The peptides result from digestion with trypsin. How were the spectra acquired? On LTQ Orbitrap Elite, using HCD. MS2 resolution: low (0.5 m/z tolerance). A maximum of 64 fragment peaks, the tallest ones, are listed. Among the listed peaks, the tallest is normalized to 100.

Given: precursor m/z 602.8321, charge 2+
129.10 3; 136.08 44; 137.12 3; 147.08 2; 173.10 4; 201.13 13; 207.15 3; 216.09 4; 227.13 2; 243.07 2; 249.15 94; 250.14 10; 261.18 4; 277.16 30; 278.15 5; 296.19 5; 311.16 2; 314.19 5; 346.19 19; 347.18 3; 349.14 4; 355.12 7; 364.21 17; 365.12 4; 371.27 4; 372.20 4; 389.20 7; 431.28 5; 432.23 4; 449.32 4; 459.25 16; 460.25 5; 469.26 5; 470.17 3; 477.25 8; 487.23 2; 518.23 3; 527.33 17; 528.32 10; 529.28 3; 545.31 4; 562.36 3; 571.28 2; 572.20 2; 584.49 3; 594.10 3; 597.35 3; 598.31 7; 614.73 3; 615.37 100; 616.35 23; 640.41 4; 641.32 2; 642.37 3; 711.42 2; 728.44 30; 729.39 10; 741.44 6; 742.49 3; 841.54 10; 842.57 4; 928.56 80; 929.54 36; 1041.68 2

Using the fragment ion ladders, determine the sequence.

Precursor neutral mass is 1203.650 Da (m/z 602.8321, charge state 2+).

The y-ion series, read from the C-terminus, with a start of 19.018 (water plus a proton):
y1 147.08: +128.06 = K/Q
y2 261.18: +114.10 = N
y3 389.20: +128.02 = K/Q
y4 518.23: +129.03 = E
y5 615.37: +97.14 = P
y6 728.44: +113.07 = L/I
y7 841.54: +113.10 = L/I
y8 928.56: +87.02 = S
Last y ion to whole peptide (MH+): 276.10 = a mass that would fit E + F, or E + M(+15.99), or L/I + Y

Take a proton (1.007) as the start and read the b series from the N-terminus:
b2 277.16: +276.15 = a mass that would fit E + F, or E + M(+15.99), or L/I + Y
b3 364.21: +87.05 = S
b4 477.25: +113.04 = L/I

Together the steps give {276.15}SLLPE(K/Q)N(K/Q), with each open stretch written as its mass. L = Leu or Ile.

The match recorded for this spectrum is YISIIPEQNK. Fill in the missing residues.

276.15 = YI (calculated 276.147)
Its calculated mass is 1203.650 Da, and the precursor gives 1203.650.

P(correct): 99%
Ion assignments: 129.10 -> y1-H2O; 147.08 -> y1; 249.15 -> a2; 261.18 -> y2; 277.16 -> b2; 346.19 -> b3-H2O; 364.21 -> b3; 365.12 -> b3 isotope; 371.27 -> y3-H2O; 389.20 -> y3; 449.32 -> a4; 459.25 -> b4-H2O; 477.25 -> b4; 518.23 -> y4; 562.36 -> a5; 597.35 -> y5-H2O; 598.31 -> y5-NH3; 615.37 -> y5; 616.35 -> y5 isotope; 711.42 -> y6-NH3; 728.44 -> y6; 729.39 -> y6 isotope; 841.54 -> y7; 842.57 -> y7 isotope; 928.56 -> y8; 929.54 -> y8 isotope